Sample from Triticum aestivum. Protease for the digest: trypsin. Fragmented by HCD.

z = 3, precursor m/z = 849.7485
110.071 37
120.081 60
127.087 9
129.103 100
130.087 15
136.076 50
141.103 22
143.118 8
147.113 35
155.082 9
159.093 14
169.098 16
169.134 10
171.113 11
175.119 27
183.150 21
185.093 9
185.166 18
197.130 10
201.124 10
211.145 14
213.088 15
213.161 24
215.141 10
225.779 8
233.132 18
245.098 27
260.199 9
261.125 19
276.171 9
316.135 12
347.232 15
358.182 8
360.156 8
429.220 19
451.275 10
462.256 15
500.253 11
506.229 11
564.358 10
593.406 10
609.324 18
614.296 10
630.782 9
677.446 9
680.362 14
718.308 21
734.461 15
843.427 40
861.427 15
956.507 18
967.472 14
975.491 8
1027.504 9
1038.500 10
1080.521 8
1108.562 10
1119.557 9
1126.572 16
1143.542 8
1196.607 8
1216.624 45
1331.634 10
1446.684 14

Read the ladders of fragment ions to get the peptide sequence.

The neutral mass of the precursor (m/z 849.7485, 3+) is 2546.224 Da.

For the y series, read from the C-terminus and start from water plus a proton (19.018):
y1 147.113: +128.095 = K
y2 260.199: +113.086 = L/I
y3 347.232: +87.033 = S
y4 462.256: +115.024 = D
y5 609.324: +147.068 = F
y6 680.362: +71.038 = A
y7 843.427: +163.065 = Y
y8 956.507: +113.080 = L/I
y9 1119.557: +163.050 = Y
y10 1216.624: +97.067 = P
y11 1331.634: +115.010 = D
Delta mass, final y ion to intact peptide (MH+): 1215.60 = an unassigned stretch

b ions read from the N-terminal end; the starting point is a proton (1.007):
b2 169.098: +168.091 = maybe A + P; order not shown
b3 316.135: +147.037 = M(+15.99)
b4 429.220: +113.085 = L/I
b5 500.253: +71.033 = A
b6 614.296: +114.043 = N

Joining the ladders at b 614.296 and y 1331.634: 602.31 = an unassigned stretch

Together the steps give [168.091 Da]M[Oxidation]LAN[602.31 Da]DPYLYAFDSLK, with each open stretch written as its mass. Leu and Ile weigh the same, so both are written L.

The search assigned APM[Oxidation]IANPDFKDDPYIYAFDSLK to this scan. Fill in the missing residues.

- AP: calculated 168.090, observed 168.091
- PDFKD: calculated 602.270, observed 602.31
Total: 2546.204 Da calculated, 2546.224 Da from the precursor.

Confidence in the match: high, 90%
Ion assignments:
y1: 147.11
y2: 260.20
y3: 347.23
y4: 462.26
y5: 609.32
y6: 680.36
y7: 843.43
y8: 956.51
y9: 1119.56
y10: 1216.62
y11: 1331.63
y12: 1446.68
y14^2+: 861.43
y16^2+: 967.47
b2: 169.10
b3: 316.14
b4: 429.22
b5: 500.25
b6: 614.30
y1-H2O: 129.10
y1-NH3: 130.09
a2: 141.10
int(PD-CO): 185.09
int(SL): 201.12
int(PD): 213.09
int(M[Oxidation]I-CO): 233.13
int(PM[Oxidation]): 245.10
int(M[Oxidation]I): 261.13
int(FK): 276.17
int(PM[Oxidation]I): 358.18
int(PDF): 360.16
int(DFKD): 506.23
int(PDFKDD): 718.31
imm(F): 120.08
imm(Y): 136.08